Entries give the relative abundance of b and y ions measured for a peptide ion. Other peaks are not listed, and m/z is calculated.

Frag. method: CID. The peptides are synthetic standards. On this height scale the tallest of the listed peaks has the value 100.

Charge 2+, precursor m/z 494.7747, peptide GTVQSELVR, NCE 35
#1 159.076:6 b2
#2 175.119:23 y1
#3 258.145:10 b3
#4 258.661:1 y4++
#5 274.187:27 y2
#6 366.206:13 y6++
#7 386.203:19 b4
#8 387.271:36 y3
#9 415.740:84 y7++
#10 466.264:96 y8++
#11 473.235:12 b5
#12 516.314:22 y4
#13 602.278:9 b6
#14 603.346:100 y5
#15 715.362:20 b7
#16 731.405:67 y6
#17 814.430:28 b8
#18 830.473:12 y7

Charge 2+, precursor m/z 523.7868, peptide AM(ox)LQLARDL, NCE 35
#1 219.080:27 b2
#2 247.129:11 y2
#3 332.164:21 b3
#4 358.208:6 y6++
#5 400.726:16 b7++
#6 403.230:48 y3
#7 414.751:10 y7++
#8 458.239:80 b8++
#9 460.222:25 b4
#10 474.267:79 y4
#11 488.268:17 y8++
#12 573.307:31 b5
#13 587.351:64 y5
#14 644.344:27 b6
#15 715.410:51 y6
#16 800.445:30 b7
#17 828.494:100 y7
#18 915.472:7 b8

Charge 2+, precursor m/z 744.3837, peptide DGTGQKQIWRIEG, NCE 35
#1 331.125:2 b4
#2 414.714:1 b8++
#3 459.183:2 b5
#4 474.267:10 y4
#5 515.296:3 y8++
#6 579.325:1 y9++
#7 585.804:17 b10++
#8 587.278:5 b6
#9 607.836:7 y10++
#10 642.346:15 b11++
#11 658.359:6 y11++
#12 660.346:20 y5
#13 686.870:100 y12++
#14 706.868:34 b12++
#15 715.337:26 b7
#16 773.430:15 y6
#17 828.421:10 b8
#18 901.489:21 y7
#19 1014.500:8 b9
#20 1029.584:10 y8
#21 1214.664:1 y10

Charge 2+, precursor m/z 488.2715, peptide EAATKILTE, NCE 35
#1 148.060:20 y1
#2 201.087:8 b2
#3 249.108:100 y2
#4 272.124:4 b3
#5 352.713:4 y6++
#6 362.192:18 y3
#7 373.172:6 b4
#8 388.232:22 y7++
#9 414.745:2 b8++
#10 475.276:25 y4
#11 603.371:47 y5
#12 614.351:2 b6
#13 704.419:20 y6
#14 727.435:10 b7
#15 775.456:16 y7
#16 828.483:6 b8

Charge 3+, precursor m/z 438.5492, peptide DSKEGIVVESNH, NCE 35
#1 156.077:8 y1
#2 203.066:2 b2
#3 230.606:1 b4++
#4 243.601:4 y4++
#5 270.120:3 y2
#6 293.135:93 y5++
#7 315.658:6 b6++
#8 331.161:5 b3
#9 342.669:36 y6++
#10 357.152:42 y3
#11 365.193:62 b7++
#12 399.211:4 y7++
#13 414.727:47 b8++
#14 460.204:1 b4
#15 479.248:41 b9++
#16 486.194:100 y4
#17 492.243:2 y9++
#18 517.225:4 b5
#19 522.764:5 b10++
#20 556.291:12 y10++
#21 579.786:3 b11++
#22 585.263:82 y5
#23 599.807:2 y11++
#24 630.309:54 b6
#25 684.331:7 y6
#26 729.378:70 b7
#27 828.446:5 b8

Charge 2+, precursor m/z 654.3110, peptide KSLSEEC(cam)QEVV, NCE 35
#1 217.155:2 y2
#2 416.250:1 b4
#3 545.293:5 b5
#4 546.237:28 b9++
#5 595.772:100 b10++
#6 634.286:2 y5
#7 674.336:4 b6
#8 763.329:2 y6
#9 834.366:3 b7
#10 962.425:4 b8
#11 979.404:2 y8
#12 1091.467:13 b9
#13 1092.488:9 y9
#14 1190.536:1 b10

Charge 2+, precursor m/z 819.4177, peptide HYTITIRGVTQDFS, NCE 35
#1 301.130:41 b2
#2 402.177:14 b3
#3 443.251:7 b7++
#4 455.225:10 y8++
#5 471.761:3 b8++
#6 496.204:5 y4
#7 515.261:14 b4
#8 521.296:3 b9++
#9 562.291:7 y10++
#10 571.819:10 b10++
#11 597.251:19 y5
#12 616.309:14 b5
#13 669.357:12 y12++
#14 693.362:12 b12++
#15 696.320:19 y6
#16 729.393:12 b6
#17 750.888:100 y13++
#18 753.341:15 y7
#19 766.896:15 b13++
#20 885.494:14 b7
#21 909.442:8 y8
#22 942.516:8 b8
#23 1022.527:8 y9
#24 1041.584:34 b9
#25 1123.574:24 y10
#26 1142.632:3 b10
#27 1236.658:20 y11
#28 1337.706:66 y12
#29 1500.769:14 y13

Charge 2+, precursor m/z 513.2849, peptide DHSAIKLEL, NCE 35
#1 253.093:99 b2
#2 261.145:4 y2
#3 340.125:15 b3
#4 374.229:11 y3
#5 383.216:3 b7++
#6 411.162:12 b4
#7 447.738:71 b8++
#8 455.771:53 y8++
#9 502.324:17 y4
#10 524.246:27 b5
#11 615.408:19 y5
#12 652.341:8 b6
#13 686.445:38 y6
#14 765.425:15 b7
#15 773.477:100 y7
#16 894.468:9 b8

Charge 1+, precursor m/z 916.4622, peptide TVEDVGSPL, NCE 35
#1 445.193:2 b4
#2 472.277:3 y5
#3 544.261:10 b5
#4 587.304:5 y6
#5 601.283:7 b6
#6 688.315:100 b7
#7 716.346:6 y7
#8 785.368:3 b8

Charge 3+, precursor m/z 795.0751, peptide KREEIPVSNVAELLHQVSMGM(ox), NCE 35
#1 223.075:1 y2
#2 354.115:5 y3
#3 441.147:10 y4
#4 576.822:4 b10++
#5 612.341:3 b11++
#6 656.373:2 b5
#7 668.274:2 y6
#8 676.862:5 b12++
#9 733.404:7 b13++
#10 805.333:4 y7
#11 858.476:4 b15++
#12 918.417:2 y8
#13 920.968:1 y17++
#14 922.505:5 b16++
#15 972.039:86 b17++
#16 1015.555:31 b18++
#17 1031.501:2 y9
#18 1081.075:100 b19++
#19 1109.586:29 b20++
#20 1160.544:1 y10
#21 1231.581:2 y11

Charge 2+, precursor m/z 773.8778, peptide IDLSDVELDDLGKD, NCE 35
#1 229.118:4 b2
#2 262.140:4 y2
#3 319.161:22 y3
#4 342.202:7 b3
#5 429.234:8 b4
#6 432.245:19 y4
#7 502.251:2 y9++
#8 544.261:21 b5
#9 547.272:24 y5
#10 559.764:2 y10++
#11 603.280:3 y11++
#12 643.330:49 b6
#13 659.822:38 y12++
#14 662.299:49 y6
#15 707.359:33 b13++
#16 717.336:17 y13++
#17 885.456:30 b8
#18 904.426:100 y8
#19 1000.483:24 b9
#20 1003.494:41 y9
#21 1115.510:21 b10
#22 1118.521:42 y10
#23 1205.553:53 y11
#24 1228.594:30 b11
#25 1285.616:16 b12
#26 1318.637:24 y12
#27 1433.664:7 y13

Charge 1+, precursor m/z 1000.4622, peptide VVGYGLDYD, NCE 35
#1 297.108:1 y2
#2 412.135:2 y3
#3 419.229:3 b4
#4 476.250:3 b5
#5 525.219:1 y4
#6 582.241:10 y5
#7 589.334:19 b6
#8 704.361:42 b7
#9 745.304:28 y6
#10 802.325:100 y7
#11 867.425:90 b8
#12 901.394:6 y8

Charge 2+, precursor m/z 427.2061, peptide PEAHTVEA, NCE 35
#1 219.098:5 y2
#2 227.103:4 b2
#3 268.627:1 b5++
#4 298.140:4 b3
#5 314.158:1 y6++
#6 318.166:15 y3
#7 378.680:1 y7++
#8 382.682:100 b7++
#9 419.214:45 y4
#10 435.199:3 b4
#11 536.246:7 b5
#12 635.315:28 b6
#13 756.352:1 y7
#14 764.357:4 b7